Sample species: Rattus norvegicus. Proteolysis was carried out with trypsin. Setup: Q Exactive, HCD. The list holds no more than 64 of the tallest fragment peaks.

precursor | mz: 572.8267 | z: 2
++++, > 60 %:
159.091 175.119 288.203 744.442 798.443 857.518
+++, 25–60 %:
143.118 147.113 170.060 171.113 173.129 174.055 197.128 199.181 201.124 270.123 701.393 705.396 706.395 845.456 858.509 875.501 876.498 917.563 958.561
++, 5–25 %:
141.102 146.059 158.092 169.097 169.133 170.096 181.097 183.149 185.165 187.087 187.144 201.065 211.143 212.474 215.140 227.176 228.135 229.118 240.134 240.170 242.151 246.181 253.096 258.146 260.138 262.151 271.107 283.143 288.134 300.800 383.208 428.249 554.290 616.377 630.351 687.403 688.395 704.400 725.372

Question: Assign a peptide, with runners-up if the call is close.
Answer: WTLGATQVLR
Est. probability: 99%

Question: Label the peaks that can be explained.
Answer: y1-NH3 158.09; Imm-W 159.09; y1 175.12; LGA internal 242.15; a2 260.14; b2-H2O 270.12; b2 288.13; y2 288.20; b3-H2O 383.21; y5 616.38; y7 744.44; y8 857.52; y9 958.56